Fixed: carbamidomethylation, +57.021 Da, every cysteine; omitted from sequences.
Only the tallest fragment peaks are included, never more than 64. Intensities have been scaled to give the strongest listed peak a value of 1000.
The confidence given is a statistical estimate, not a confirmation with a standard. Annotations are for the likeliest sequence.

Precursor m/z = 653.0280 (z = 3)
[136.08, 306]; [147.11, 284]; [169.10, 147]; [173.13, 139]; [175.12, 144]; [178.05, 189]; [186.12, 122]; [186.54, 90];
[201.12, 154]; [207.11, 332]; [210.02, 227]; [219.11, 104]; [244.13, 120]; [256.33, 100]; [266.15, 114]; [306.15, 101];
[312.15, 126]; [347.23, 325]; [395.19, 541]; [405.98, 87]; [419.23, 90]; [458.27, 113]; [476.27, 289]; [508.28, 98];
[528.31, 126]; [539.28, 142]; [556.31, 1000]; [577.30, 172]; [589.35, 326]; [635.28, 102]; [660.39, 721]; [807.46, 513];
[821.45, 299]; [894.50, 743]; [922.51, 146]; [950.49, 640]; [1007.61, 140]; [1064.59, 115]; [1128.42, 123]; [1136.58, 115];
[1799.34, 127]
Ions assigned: 147.11 y1, 347.23 y3, 476.27 y4, 589.35 y5, 660.39 y6, 807.46 y7, 894.50 y8, 244.13 b2, 556.31 b5, 821.45 b8, 950.49 b9, 458.27 y4-H2O, 539.28 b5-NH3, 528.31 a5, 169.10 int PA, 173.13 int LS-CO, 201.12 int LS, 219.11 int FA, 266.15 int PPA, 306.15 int SFA, 395.19 int PPAE, 419.23 int LSFA, 508.28 int PPAEL
Matches:
- KDVNVPPAELSFAIESLK (0.99)
Modified residues: none
Molecular formula: C89H145N21O28
Mass error: +2.7 ppm
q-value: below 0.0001
Protein: Uncharacterized protein (LtaPh_1706900, A0A640KEJ8)
Species: Leishmania tarentolae
Measured neutral mass: 1956.062 Da

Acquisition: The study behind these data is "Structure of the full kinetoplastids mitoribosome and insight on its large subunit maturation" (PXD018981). The study's record names Leishmania tarentolae and Trypanosoma cruzi cruzi. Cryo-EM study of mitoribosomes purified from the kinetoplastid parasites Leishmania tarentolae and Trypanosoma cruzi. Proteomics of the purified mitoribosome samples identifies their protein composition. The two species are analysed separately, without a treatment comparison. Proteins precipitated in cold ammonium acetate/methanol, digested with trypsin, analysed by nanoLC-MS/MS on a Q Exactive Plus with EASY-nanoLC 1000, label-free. Proteolysis was carried out with trypsin.